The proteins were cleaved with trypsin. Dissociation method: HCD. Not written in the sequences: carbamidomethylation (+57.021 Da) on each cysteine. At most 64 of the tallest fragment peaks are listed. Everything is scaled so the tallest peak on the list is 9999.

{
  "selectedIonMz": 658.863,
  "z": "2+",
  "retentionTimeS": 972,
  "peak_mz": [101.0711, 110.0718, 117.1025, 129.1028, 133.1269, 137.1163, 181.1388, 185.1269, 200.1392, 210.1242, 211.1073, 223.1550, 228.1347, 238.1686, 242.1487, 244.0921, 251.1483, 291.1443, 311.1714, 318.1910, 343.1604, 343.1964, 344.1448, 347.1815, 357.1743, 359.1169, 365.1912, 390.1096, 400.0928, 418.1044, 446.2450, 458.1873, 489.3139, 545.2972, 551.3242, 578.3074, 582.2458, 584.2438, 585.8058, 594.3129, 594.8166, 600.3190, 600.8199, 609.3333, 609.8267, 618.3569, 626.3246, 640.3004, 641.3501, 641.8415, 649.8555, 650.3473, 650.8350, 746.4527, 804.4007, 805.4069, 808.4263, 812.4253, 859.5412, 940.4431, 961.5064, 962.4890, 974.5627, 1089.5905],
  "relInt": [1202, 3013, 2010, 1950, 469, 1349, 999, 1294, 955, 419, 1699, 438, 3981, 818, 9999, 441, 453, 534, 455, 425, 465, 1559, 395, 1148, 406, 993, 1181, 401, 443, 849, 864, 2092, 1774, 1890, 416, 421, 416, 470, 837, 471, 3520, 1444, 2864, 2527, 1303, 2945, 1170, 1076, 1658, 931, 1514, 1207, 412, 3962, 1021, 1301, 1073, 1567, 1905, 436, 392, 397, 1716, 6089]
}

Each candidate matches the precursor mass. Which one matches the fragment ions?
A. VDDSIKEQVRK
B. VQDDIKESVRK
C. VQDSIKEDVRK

VQDDIKESVRK, choice B.

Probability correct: 99%
Fragment assignments: Imm-Q 101.0711 | y1-H2O 129.1028 | a2 200.1392 | b2-H2O 210.1242 | b2-NH3 211.1073 | b2 228.1347 | int(QD) 244.0921 | b3 343.1604 | int(DDI) 344.1448 | int(QDD) 359.1169 | b4 458.1873 | y4 489.3139 | y9 2+ 545.2972 | b10 2+ 585.8058 | y10-H2O 2+ 600.3190 | y10-NH3 2+ 600.8199 | y10 2+ 609.3333 | y5 618.3569 | parent-H2O 2+ 649.8555 | parent-NH3 2+ 650.3473 | y6 746.4527 | y7 859.5412 | y8 974.5627 | y9 1089.5905